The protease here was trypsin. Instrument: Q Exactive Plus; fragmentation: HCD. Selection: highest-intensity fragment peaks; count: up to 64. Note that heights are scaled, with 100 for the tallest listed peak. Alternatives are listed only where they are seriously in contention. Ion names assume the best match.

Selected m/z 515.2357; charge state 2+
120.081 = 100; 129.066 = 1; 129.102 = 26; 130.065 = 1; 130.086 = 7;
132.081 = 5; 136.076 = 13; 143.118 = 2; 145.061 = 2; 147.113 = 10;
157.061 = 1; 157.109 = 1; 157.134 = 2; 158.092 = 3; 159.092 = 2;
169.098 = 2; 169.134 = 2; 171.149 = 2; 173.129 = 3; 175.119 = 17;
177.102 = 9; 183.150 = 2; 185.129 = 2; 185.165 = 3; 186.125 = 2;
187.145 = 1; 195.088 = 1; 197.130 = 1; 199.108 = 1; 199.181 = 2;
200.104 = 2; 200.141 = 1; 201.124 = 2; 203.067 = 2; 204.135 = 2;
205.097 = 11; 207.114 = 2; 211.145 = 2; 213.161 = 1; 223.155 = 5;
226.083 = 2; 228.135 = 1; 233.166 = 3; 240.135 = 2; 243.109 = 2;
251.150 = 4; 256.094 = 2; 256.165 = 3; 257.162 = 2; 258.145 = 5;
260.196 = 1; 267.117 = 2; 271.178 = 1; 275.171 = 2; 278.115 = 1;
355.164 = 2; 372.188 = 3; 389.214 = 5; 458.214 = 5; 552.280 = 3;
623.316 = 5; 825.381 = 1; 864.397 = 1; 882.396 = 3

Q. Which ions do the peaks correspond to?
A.
y(1): 147.11
y(2): 275.17
y(3): 389.21
y(4): 552.28
y(5): 623.32
y(7): 825.38
y(8): 882.40
b(2): 205.10
y(1)-H2O: 129.10
y(1)-NH3: 130.09
y(2)-H2O: 257.16
y(2)-NH3: 258.15
y(3)-NH3: 372.19
a(2): 177.10
GS internal: 145.06
SD internal: 203.07
NQ internal: 243.11
YN internal: 278.12
imm F: 120.08
imm Y: 136.08

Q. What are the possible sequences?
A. FGSDAYNQK
Conf.: high

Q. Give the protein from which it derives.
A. Outer membrane protein A (ACCUM_4516, A0A5S4ELL1, Candidatus Accumulibacter), residues 149 to 157; number of other genes with the same peptide: 3.

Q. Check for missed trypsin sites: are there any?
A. There are none.

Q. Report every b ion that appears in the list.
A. b2.

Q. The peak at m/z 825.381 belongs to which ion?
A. At m/z 825.381: y(7), corresponding to the last 7 residues (SDAYNQK), charge 1+.